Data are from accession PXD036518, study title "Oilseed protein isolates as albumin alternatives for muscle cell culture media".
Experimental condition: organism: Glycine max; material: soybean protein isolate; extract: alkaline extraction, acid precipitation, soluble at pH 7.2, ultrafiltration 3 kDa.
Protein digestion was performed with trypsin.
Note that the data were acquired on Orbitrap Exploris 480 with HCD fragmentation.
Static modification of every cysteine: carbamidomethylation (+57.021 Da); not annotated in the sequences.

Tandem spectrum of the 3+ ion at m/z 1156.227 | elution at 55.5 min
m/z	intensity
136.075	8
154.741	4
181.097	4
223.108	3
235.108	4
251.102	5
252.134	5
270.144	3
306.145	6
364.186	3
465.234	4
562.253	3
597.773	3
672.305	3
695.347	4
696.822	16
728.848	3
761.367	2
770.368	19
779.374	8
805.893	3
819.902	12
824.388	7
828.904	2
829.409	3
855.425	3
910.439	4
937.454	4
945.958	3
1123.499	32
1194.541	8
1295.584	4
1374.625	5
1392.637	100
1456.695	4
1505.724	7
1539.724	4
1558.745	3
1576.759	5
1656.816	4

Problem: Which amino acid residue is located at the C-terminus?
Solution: R = arginine.

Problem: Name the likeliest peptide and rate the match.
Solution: SYITGYQATKDDLTVYAALPTAPSDEYGNVSR
ID confidence: 99%

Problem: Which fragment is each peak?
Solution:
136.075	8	Y immonium
154.741	4	none
181.097	4	none
223.108	3	a(2)
235.108	4	int(YA)
251.102	5	b(2)
252.134	5	int(PTA-18)
270.144	3	int(PTA)
306.145	6	int(YAA)
364.186	3	b(3)
465.234	4	b(4)
562.253	3	y(10)^2
597.773	3	y(11)^2
672.305	3	b(12)^2
695.347	4	y(6)
696.822	16	y(13)^2
728.848	3	b(13)^2
761.367	2	none
770.368	19	b(14)-18^2
779.374	8	b(14)^2
805.893	3	none
819.902	12	b(15)-18^2
824.388	7	y(7)
828.904	2	b(15)^2
829.409	3	b(15)^2 isotope
855.425	3	none
910.439	4	b(16)^2
937.454	4	none
945.958	3	b(17)^2
1123.499	32	y(10)
1194.541	8	y(11)
1295.584	4	y(12)
1374.625	5	y(13)-18
1392.637	100	y(13)
1456.695	4	b(13)
1505.724	7	y(14)
1539.724	4	b(14)-18
1558.745	3	y(15)-18
1576.759	5	y(15)
1656.816	4	b(15)

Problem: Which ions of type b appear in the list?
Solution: b2, b3, b4, b12, b13, b14, b15, b16 and b17.

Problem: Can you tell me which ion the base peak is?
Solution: The ion observed at m/z 1392.637 is y(13). It represents the last 13 residues (PTAPSDEYGNVSR), charge 1+.

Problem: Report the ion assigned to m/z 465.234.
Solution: The signal at m/z 465.234 corresponds to b(4), namely the first 4 residues (SYIT), charge 1+.